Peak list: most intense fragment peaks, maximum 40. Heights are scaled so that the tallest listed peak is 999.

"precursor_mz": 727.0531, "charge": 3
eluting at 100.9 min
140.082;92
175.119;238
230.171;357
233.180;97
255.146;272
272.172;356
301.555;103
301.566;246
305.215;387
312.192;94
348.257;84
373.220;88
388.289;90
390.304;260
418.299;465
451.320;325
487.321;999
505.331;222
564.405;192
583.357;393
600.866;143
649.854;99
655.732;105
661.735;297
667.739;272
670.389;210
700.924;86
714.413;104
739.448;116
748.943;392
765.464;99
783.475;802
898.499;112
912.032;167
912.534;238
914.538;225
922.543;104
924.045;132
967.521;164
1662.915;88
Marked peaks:
175.119,y1
272.172,y2
373.220,y3
583.357,y5
670.389,y6
783.475,y7
898.499,y8
418.299,b1
255.146,y2-NH3
765.464,y7-H2O
967.521,y9-H3PO4
748.943,y11-H3PO4++
487.321,b2-H3PO4
649.854,b6-H3PO4++
390.304,a1
312.192,internal-PLT
305.215,whole tag
Proposed peptide: [TMTpro]-LS[Phospho]PK[TMTpro]S[Phospho]DISPLTPR, almost certain
Molecular formula: C78[13C]14H159N19[15N]4O32P2; Explained intensity: 58%; Bond coverage: 8 of 12; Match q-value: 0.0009; Order taken from the database: S2-S5, P9-L10

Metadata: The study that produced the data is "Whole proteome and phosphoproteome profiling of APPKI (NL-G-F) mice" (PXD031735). The sample under study is from Mus musculus. Sample conditions: material: brain. The sample was digested using trypsin. Mass spectrometer Q Exactive HF, fragmentation HCD.